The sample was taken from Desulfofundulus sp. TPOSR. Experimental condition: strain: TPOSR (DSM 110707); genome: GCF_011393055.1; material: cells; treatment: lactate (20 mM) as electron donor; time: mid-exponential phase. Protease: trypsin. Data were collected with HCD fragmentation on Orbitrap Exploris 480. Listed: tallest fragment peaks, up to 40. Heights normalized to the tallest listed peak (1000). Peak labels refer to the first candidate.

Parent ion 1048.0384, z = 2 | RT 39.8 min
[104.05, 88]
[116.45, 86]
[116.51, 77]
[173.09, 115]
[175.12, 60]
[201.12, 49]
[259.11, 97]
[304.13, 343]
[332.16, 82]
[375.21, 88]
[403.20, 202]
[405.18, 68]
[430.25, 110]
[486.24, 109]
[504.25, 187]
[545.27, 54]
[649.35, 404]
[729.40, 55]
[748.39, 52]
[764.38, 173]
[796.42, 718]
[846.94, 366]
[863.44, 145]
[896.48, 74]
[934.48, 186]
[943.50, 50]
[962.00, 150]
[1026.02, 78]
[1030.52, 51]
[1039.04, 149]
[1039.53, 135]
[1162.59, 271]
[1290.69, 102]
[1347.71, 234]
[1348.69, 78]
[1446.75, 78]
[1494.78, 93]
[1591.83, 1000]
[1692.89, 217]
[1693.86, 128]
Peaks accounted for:
175.12	y1
649.35	y5
764.38	y6
863.44	y7
934.48	y8
1162.59	y10
1290.69	y11
1347.71	y12
1494.78	y13
1591.83	y14
796.42	y14(2+)
1692.89	y15
846.94	y15(2+)
896.48	y16(2+)
962.00	y17(2+)
173.09	b2
304.13	b3
403.20	b4
504.25	b5
1446.75	b14
486.24	b5-18
375.21	a4
1039.04	precursor-18(2+)
1039.53	precursor-17(2+)
201.12	internal VT
332.16	internal MVT
430.25	internal PFGK
545.27	internal PFGKD
104.05	imm. M
ID: TAMVTPFGKDLAVDFQQAR - firm
Modified residues: none
Theoretical neutral mass: 2094.0568 Da
Matched intensity: 88%
Observed mass: 2094.062 Da